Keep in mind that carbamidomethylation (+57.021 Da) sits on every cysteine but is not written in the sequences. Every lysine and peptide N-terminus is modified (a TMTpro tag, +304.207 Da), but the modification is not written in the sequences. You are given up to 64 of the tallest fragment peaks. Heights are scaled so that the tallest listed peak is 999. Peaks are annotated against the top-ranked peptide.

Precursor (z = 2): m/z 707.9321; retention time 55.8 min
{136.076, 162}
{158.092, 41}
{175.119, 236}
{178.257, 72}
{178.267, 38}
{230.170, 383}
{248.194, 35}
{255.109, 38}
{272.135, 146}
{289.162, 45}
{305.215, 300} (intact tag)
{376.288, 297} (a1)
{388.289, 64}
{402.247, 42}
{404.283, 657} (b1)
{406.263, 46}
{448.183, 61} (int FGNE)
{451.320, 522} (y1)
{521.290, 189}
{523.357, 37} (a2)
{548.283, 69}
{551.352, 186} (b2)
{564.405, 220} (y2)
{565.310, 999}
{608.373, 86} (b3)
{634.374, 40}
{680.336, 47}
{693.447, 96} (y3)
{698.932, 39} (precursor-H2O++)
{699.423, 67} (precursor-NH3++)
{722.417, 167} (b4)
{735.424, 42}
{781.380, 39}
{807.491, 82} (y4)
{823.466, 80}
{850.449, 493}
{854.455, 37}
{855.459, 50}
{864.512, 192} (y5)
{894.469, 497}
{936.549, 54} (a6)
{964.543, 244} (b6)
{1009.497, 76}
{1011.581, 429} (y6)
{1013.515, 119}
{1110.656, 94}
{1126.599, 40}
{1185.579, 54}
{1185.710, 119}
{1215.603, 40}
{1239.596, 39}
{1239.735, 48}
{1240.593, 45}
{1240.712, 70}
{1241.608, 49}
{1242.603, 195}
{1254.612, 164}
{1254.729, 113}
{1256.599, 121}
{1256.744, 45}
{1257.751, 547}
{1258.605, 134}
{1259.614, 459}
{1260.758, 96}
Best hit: VFGNEIK (almost certain)
Mods: only the fixed ones
Formula: C53[13C]14H109N11[15N]4O17
Share of listed intensity explained: 36%
Cleavages seen: 6 of 6
Protein: Nucleolin (Ncl, P09405)
Protein positions: 373-379
Species: Mus musculus
Observed mass: 1413.850 Da
Order not fixed by the main ion series: none
Likely interfering peptide: TDLTDYLNR/2 at m/z 707.88, with 175.119 y1; 289.162 y2; 402.247 y3; 521.290 b2; 565.310 y4; 634.374 b3; 680.336 y5; 735.424 b4; 781.380 y6; 850.449 b5; 894.469 y7; 1009.497 y8; 1013.515 b6; 1126.599 b7

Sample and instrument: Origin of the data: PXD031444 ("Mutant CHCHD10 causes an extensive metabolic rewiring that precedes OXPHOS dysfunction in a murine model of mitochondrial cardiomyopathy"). This one is from Mus musculus. The sample: material: heart. Proteins were digested with trypsin. Fragmentation was carried out by HCD, with Orbitrap Fusion Lumos as the instrument.